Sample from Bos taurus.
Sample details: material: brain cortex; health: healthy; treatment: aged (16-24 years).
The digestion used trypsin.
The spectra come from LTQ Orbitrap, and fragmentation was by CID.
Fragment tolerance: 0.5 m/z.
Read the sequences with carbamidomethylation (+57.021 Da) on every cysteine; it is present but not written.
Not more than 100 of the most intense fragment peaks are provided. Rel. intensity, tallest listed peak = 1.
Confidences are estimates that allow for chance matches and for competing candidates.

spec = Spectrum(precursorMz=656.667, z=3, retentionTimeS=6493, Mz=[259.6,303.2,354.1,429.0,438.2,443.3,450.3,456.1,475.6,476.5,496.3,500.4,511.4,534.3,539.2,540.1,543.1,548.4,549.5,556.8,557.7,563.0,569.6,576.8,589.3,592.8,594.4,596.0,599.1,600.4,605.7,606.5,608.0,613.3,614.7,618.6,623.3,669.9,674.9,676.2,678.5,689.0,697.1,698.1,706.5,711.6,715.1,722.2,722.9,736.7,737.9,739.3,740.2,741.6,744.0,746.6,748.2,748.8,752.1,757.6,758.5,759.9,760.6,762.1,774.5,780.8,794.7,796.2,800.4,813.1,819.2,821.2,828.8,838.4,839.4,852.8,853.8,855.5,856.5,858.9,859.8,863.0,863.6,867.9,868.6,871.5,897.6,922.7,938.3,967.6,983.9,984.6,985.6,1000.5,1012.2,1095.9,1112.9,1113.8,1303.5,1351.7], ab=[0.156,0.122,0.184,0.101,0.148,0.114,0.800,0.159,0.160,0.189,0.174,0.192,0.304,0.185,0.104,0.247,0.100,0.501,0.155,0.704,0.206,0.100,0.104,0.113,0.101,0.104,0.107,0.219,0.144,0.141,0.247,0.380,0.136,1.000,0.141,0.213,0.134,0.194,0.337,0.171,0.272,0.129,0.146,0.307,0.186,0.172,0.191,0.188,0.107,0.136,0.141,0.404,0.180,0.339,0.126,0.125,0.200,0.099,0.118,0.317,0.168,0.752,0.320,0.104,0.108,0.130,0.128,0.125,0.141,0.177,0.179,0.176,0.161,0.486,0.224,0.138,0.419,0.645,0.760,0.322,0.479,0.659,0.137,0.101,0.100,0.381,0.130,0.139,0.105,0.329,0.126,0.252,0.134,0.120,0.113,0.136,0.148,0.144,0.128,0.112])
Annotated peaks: 303.2 -> y2; 450.3 -> y3; 613.3 -> y4; 741.6 -> y5; 855.5 -> y6; 556.8 -> y8 2+; 606.5 -> y9 2+; 706.5 -> y11 2+; 871.5 -> y14 2+; 757.6 -> b7; 856.5 -> b8; 429.0 -> b8 2+; 614.7 -> b11 2+; 678.5 -> b12 2+; 759.9 -> b13 2+; 897.6 -> b15 2+; 984.6 -> y7 or b9; 758.5 -> b7 M+1
Best candidate: ILSNESLVQENQYFQR (0.99)
Calculated mass: 1966.9749 Da
Intensity explained: 33%
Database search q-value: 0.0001
Organism: Bos taurus
Order not fixed by the main ion series: S3-E5, S6-L7, Q9-E10